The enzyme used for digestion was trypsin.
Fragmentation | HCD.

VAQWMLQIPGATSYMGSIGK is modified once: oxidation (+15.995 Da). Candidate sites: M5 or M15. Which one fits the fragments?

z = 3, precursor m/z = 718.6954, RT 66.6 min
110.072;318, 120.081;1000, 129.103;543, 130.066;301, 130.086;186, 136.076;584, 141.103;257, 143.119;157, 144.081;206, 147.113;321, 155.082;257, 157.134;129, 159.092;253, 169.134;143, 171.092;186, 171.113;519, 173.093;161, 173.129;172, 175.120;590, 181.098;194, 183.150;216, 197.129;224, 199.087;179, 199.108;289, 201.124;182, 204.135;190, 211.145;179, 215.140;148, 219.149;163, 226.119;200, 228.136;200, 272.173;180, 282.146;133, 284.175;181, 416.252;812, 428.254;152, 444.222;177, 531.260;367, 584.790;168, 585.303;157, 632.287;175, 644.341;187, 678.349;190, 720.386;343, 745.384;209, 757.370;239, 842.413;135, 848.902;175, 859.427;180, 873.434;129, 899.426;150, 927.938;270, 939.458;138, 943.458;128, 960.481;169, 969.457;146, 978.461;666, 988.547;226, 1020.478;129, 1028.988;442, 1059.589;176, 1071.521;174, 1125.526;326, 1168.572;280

Localized to M5: VAQWM(ox)LQIPGATSYMGSIGK. Judged by b5 at 632.287, y11 at 1071.521 and y12 at 1168.572, the fit is to M5 and not to M15.

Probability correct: 0.99
Assignments: y1 (147.11), y2 (204.14), y8 (842.41), y9 (943.46), y11 (1071.52), y12 (1168.57), y12^2 (584.79), b2 (171.11), b5 (632.29), b7 (873.43), y1-H2O (129.10), y1-NH3 (130.09), b3-NH3 (282.15), a2 (143.12), internal-PGA (226.12), imm(Y) (136.08), imm(W) (159.09)